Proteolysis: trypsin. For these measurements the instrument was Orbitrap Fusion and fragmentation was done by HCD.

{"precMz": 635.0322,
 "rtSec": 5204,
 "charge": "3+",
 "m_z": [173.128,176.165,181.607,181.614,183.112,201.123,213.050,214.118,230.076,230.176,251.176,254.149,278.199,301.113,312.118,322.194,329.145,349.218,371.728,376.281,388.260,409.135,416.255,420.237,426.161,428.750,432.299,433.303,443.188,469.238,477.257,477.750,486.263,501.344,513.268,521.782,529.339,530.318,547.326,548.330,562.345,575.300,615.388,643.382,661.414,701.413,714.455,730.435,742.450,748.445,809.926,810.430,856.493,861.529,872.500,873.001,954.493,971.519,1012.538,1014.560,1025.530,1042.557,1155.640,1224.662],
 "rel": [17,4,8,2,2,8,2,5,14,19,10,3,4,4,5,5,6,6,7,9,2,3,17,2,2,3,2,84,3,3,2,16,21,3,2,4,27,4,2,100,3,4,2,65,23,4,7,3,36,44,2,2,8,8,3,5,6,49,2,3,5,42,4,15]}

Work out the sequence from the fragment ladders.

The precursor appears at m/z 635.0322 with charge 3+; its neutral mass is 1902.075 Da.

y series from the C-terminal end, starting value H2O + H+ (19.018):
y1 376.281: +357.263 = K(+229.16)
y2 433.303: +57.022 = G
y3 548.330: +115.027 = D
y4 661.414: +113.084 = L/I
y5 748.445: +87.031 = S
y6 861.529: +113.084 = L/I
Mass difference, last y ion to MH+: 1041.55 = a gap that this step does not resolve

b series read N-terminus first; origin at a proton (1.007):
b1 416.255: +415.248 = W with the terminal +229.16
b2 529.339: +113.084 = L/I
b3 643.382: +114.043 = N
b4 742.450: +99.068 = V
b5 856.493: +114.043 = N
b6 971.519: +115.026 = D
b7 1042.557: +71.038 = A
b8 1155.640: +113.083 = L/I

With a calculated mass of 1902.062 Da, [+229.1629]-WLNVNDALSIDGK[+229.1629] is the matched peptide. The ladders do not distinguish L from I.

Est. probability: 99%
Assigned peaks:
173.128  internal-LS-CO
183.112  internal-LS-H2O
201.123  internal-LS
376.281  y1
388.260  a1
416.255  b1
433.303  y2
501.344  a2
529.339  b2
530.318  y3-H2O
548.330  y3
615.388  a3
643.382  b3
661.414  y4
714.455  a4
730.435  y5-H2O
742.450  b4
748.445  y5
856.493  b5
861.529  y6
954.493  b6-NH3
971.519  b6
1014.560  a7
1025.530  b7-NH3
1042.557  b7
1155.640  b8
1224.662  b9-H2O